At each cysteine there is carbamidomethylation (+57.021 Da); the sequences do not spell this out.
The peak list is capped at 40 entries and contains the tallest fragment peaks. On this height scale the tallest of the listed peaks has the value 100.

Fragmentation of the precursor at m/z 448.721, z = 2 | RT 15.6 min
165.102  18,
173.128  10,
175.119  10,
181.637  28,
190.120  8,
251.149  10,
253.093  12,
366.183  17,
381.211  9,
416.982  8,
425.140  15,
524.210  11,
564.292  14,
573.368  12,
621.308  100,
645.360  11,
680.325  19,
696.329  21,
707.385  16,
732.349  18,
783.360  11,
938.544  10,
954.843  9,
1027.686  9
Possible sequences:
* FQGGAFNR, 90%
PTMs: none; Formula: C40H57N13O11; Monoisotopic mass: 895.4300 Da; Explained intensity: 35%; Cleavages seen: 3 of 7; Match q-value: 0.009; From protein: Vacuolar segregation protein 7 (VAC7, P53950); Position in protein: 1054-1061; Organism: Saccharomyces cerevisiae; Precursor neutral mass: 895.427 Da; Residues whose order the peaks leave open: F1-Q2, G4-N7
Assigned peaks:
- y1, 175.119
- y5, 564.292
- y6, 621.308
- y7-NH3, 732.349

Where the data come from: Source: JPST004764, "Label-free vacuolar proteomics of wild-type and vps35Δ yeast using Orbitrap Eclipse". The sample was sourced from Saccharomyces cerevisiae. Recorded for this sample: strain: BY4741; material: isolated vacuoles; genotype: vps35 deletion; time: stationary phase. Proteins were cut into peptides with trypsin. Spectra were acquired by HCD fragmentation; the instrument was Orbitrap Eclipse.